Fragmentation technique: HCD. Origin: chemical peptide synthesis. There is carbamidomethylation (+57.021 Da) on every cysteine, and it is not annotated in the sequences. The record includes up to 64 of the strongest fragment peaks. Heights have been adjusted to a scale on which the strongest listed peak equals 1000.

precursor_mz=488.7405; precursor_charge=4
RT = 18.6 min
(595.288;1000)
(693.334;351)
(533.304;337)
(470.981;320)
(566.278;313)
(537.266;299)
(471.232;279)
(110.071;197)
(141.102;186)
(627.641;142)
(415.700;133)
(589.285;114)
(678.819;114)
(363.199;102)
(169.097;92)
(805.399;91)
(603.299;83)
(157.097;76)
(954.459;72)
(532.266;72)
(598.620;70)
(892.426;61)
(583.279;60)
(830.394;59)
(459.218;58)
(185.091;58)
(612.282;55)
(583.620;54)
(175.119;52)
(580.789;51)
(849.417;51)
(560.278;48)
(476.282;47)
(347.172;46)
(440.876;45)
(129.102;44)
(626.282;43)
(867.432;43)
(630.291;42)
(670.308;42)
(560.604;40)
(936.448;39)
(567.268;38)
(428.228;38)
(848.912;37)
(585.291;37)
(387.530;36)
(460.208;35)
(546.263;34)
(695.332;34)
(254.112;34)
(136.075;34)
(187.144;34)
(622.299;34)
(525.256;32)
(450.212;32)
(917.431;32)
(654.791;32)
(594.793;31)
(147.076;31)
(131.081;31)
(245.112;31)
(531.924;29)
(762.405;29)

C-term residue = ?
R = arginine.

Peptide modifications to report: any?
Modifications to report: none.

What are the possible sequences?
{"APSSPRPPGSTSHCGISTR": "high"}

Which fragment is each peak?
595.288 = y17^3, 693.334 = y6, 533.304 = y5, 470.981 = y18^4, 566.278 = y16^3, 537.266 = y15^3, 471.232 = y18^4 M+1, 110.071 = H immonium, 141.102 = a2, 627.641 = y18^3, 415.700 = y7^2, 678.819 = y13^2, 363.199 = y3, 169.097 = b2, 805.399 = y15^2, 157.097 = internal-PS-CO, 892.426 = y17^2, 830.394 = y7, 459.218 = y8^2, 185.091 = internal-PS, 175.119 = y1, 849.417 = y16^2 M+1, 476.282 = y4, 347.172 = y6^2, 630.291 = y12^2, 670.308 = y13-NH3^2, 428.228 = internal-SSPR, 848.912 = y16^2, 450.212 = y8-H2O^2, 917.431 = y8